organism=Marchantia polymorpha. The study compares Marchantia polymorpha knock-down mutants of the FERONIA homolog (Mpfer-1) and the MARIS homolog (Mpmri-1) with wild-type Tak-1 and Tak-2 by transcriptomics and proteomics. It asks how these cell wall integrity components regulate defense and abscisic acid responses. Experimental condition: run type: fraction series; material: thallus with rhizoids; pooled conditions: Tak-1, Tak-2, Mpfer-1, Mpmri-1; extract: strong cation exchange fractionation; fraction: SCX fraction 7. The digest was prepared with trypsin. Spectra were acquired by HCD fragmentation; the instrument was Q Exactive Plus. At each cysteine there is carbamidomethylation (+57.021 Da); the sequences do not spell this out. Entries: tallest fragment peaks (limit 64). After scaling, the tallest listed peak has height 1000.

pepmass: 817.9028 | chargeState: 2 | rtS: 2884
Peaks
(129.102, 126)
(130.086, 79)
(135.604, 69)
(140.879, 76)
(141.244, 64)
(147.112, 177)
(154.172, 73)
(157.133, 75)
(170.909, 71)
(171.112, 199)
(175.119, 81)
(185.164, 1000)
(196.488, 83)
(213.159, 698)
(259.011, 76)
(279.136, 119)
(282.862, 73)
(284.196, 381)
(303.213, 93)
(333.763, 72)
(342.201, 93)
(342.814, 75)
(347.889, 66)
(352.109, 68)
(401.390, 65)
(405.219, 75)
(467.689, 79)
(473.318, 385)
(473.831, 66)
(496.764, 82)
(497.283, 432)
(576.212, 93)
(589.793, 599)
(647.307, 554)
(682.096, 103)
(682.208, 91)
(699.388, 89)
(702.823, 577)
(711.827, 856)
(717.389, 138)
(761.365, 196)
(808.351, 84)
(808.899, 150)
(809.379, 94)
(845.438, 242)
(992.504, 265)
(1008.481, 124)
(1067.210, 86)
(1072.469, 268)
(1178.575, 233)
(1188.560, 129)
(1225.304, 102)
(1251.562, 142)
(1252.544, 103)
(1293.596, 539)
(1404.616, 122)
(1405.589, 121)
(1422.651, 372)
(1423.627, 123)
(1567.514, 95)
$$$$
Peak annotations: 147.112 is y1; 303.213 is y2; 473.318 is y4; 717.389 is y6; 845.438 is y7; 992.504 is y8; 496.764 is y8^2+; 1178.575 is y10; 589.793 is y10^2+; 1293.596 is y11; 647.307 is y11^2+; 1422.651 is y12; 711.827 is y12^2+; 761.365 is y13^2+; 213.159 is b2; 342.201 is b3; 129.102 is y1-18; 130.086 is y1-17; 702.823 is y12-18^2+; 185.164 is a2; 808.899 is precursor-18^2+; 809.379 is precursor-17^2+; 171.112 is int(GI)
Likeliest peptide: LVEN(+0.98)GEFQEDGIRK 99%
PTMs: deamidation on N4 | Formula: C70H111N19O26 | Calculated mass: 1633.7948 Da | Intensity explained: 65% | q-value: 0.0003 | Protein: 5-oxoprolinase (AXG93_4666s1210, A0A176W262) | Protein positions: 889-902 | Protein's organism: Marchantia polymorpha | Residues whose order the peaks leave open: G5-E6, E9-D10, G11-I12